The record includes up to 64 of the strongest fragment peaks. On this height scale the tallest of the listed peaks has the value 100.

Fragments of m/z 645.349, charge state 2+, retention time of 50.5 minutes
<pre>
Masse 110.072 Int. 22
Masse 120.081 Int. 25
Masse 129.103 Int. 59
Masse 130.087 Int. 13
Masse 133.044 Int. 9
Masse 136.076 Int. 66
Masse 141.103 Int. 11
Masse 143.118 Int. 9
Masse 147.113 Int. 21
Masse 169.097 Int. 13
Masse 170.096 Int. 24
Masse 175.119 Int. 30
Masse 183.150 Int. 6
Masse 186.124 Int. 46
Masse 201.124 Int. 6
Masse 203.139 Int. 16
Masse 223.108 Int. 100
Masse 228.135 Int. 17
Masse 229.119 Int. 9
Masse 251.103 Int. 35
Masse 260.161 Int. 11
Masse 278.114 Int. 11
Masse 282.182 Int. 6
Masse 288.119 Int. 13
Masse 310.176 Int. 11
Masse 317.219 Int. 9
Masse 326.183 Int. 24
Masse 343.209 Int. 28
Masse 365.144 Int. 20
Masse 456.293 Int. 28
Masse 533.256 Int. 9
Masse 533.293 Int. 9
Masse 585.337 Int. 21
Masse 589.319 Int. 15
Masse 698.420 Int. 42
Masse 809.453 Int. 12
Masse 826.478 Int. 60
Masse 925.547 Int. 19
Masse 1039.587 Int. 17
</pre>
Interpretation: SYNVQLELPAR (0.99)
Modifications: none
Elemental formula: C57H92N16O18
Theoretical neutral mass: 1288.6776 Da
Matched intensity: 62%
Backbone bonds with an ion: 8 of 10
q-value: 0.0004
Protein's organism: Equus caballus
Observed mass: 1288.683 Da
Order taken from the database: S1-Y2, P9-A10
What each peak is: a2 at 223.108 | imm Y at 136.076 | y7 at 826.478 | y6 at 698.420 | b2 at 251.103 | y1 at 175.119 | y4 at 456.293 | y3 at 343.209 | y3-17 at 326.183 | y5 at 585.337 | b3 at 365.144 | y8 at 925.547 | int VQ at 228.135 | y9 at 1039.587 | int PA at 169.097 | y7-17 at 809.453 | int YN at 278.114 | int PA-28 at 141.103 | int LPA at 282.182

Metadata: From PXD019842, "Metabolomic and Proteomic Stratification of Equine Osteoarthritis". The sample was obtained from Equus caballus. Sample details: material: synovial fluid; extract: ProteoMiner depleted. Proteolytic enzyme: trypsin. Instrument used: Q Exactive.